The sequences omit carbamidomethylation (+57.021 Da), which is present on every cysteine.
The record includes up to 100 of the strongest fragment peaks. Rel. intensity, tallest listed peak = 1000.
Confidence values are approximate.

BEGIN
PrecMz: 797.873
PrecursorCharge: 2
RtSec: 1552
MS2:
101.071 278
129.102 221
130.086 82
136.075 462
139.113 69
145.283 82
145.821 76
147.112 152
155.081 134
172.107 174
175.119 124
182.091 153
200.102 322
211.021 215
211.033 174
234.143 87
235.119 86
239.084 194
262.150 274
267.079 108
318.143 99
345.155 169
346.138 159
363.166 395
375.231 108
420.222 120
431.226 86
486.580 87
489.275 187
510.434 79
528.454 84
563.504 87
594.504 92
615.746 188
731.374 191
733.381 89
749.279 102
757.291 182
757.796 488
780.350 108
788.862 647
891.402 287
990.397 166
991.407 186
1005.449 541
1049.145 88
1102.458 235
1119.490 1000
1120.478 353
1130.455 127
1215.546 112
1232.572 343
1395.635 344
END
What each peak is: 175.119 y1, 262.150 y2, 375.231 y3, 489.275 y4, 731.374 y6, 891.402 y7, 1005.449 y8, 1119.490 y9, 1232.572 y10, 1395.635 y11, 200.102 b2, 363.166 b3, 1102.458 y9-NH3, 1215.546 y10-NH3, 182.091 b2-H2O, 345.155 b3-H2O, 346.138 b3-NH3, 101.071 a1, 172.107 a2, 788.862 precursor-H2O^2, 136.075 immonium Y
Top candidate: QAYLNNCNQNLSR 0.99
Modified residues: only the fixed ones
Elemental formula: C64H103N23O23S
Calculated mass: 1593.7318 Da
Matched intensity: 59%
Bond coverage: 10 of 12
Measured neutral mass: 1593.731 Da
Stretches of unproven order: Q1-A2, N8-Q9

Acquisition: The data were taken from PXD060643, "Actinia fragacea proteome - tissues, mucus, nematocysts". Sample organism: Actinia fragacea. Sample details: material: nematocysts; extract: SDT buffer protein extract, trypsin digest. Digested with trypsin. Which instrument? Q Exactive HF.